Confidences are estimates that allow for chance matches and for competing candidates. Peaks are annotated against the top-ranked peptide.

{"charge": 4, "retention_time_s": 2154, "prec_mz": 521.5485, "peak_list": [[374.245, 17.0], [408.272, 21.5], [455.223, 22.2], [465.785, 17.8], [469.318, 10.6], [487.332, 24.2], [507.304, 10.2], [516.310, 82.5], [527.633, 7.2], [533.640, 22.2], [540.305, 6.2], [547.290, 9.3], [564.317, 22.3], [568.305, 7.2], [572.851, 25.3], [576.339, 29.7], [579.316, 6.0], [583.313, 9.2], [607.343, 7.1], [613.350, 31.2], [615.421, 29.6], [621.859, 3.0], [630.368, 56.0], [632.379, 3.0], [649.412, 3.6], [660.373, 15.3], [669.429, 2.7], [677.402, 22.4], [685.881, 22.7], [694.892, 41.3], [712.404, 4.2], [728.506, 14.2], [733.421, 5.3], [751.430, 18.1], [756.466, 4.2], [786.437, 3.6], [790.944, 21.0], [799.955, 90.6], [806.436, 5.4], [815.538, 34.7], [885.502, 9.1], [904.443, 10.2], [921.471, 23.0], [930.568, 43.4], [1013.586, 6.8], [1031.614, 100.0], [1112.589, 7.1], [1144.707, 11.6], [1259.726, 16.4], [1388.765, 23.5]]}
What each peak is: {"y4": 374.245, "y8 2+": 408.272, "y9 2+": 465.785, "y5": 487.332, "y10-H2O 2+": 507.304, "y10 2+": 516.310, "y15 3+": 533.640, "b5-H2O": 564.317, "b10-H2O 2+": 568.305, "y11 2+": 572.851, "y16 3+": 576.339, "y6": 615.421, "y12-NH3 2+": 621.859, "y12 2+": 630.368, "b6-H2O": 677.402, "y13-H2O 2+": 685.881, "y13 2+": 694.892, "y7": 728.506, "y14 2+": 751.430, "y15-H2O 2+": 790.944, "y15 2+": 799.955, "b7-H2O": 806.436, "y8": 815.538, "b8-H2O": 921.471, "y9": 930.568, "y10": 1031.614, "y11": 1144.707, "y12": 1259.726, "y13": 1388.765}
Match: EVQKPLEDITDSLKIAGVK
Match probability: 0.99
Competing matches: none
PTMs: none; Chemical formula: C92H159N23O31; Monoisotopic mass: 2082.1572 Da; Intensity explained: 82%; Backbone bonds with an ion: 13 of 18; Precursor neutral mass: 2082.165 Da

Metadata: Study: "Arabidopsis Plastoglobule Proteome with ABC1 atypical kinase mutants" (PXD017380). Source organism: Arabidopsis thaliana. Recorded for this sample: strain: Col-0; time: 2.5 weeks growth; medium: soil, 16 hour photoperiod. The digesting enzyme was trypsin. For these measurements the instrument was Q Exactive.